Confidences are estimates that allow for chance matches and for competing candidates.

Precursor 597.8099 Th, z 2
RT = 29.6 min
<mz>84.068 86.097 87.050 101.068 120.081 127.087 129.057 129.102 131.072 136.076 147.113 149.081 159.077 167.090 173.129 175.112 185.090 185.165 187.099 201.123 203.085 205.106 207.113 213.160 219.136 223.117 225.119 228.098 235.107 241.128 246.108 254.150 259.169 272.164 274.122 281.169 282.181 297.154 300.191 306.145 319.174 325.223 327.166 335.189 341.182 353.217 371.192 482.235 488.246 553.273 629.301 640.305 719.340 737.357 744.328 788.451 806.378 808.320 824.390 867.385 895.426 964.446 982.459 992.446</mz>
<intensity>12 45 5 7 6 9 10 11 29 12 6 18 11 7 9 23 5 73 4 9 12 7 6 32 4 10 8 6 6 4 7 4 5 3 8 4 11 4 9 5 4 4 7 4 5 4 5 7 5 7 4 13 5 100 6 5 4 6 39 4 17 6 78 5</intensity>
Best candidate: VLSASPSAYSGR
ID confidence: 0.99
Mods: none | Monoisotopic mass: 1193.6041 Da | Precursor mass error: +1.0 ppm | Intensity explained: 64% | Backbone bonds with an ion: 8 of 11 | Source protein: Dolichyl-diphosphooligosaccharide--protein glycosyltransferase 48 kDa subunit (LOC112276933, A9SFI1) | Protein positions: 205-216 | Neutral mass: 1193.605 Da | Order not fixed by the main ion series: V1-L2, S10-R12
Peaks accounted for: 319.17 = y3+ | 482.24 = y4+ | 553.27 = y5+ | 640.31 = y6+ | 737.36 = y7+ | 824.39 = y8+ | 895.43 = y9+ | 982.46 = y10+ | 213.16 = b2+ | 300.19 = b3+ | 719.34 = y7-H2O+ | 806.38 = y8-H2O+ | 964.45 = y10-H2O+ | 282.18 = b3-H2O+ | 353.22 = b4-H2O+ | 185.17 = a2+ | 159.08 = internal SA | 173.13 = internal LS-CO | 201.12 = internal LS | 207.11 = internal AY-CO | 228.10 = internal SAS-H2O | 235.11 = internal AY | 246.11 = internal SAS | 86.10 = L/I immonium | 136.08 = Y immonium

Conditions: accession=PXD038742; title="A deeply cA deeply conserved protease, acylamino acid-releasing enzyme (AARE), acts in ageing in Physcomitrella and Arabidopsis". The study examines the role of acylamino acid-releasing enzymes (AARE), proteases acting on oxidized proteins, in plant ageing in the moss Physcomitrella and in Arabidopsis. Proteomics here covers immunoprecipitations of Citrine-tagged PpAARE isoforms from Physcomitrella protonema to identify the tagged protein and its interaction partners, including other AARE isoforms. Sample conditions: organism: Physcomitrella patens. Enzyme used for proteolysis: trypsin. The instrument in this experiment was Q Exactive.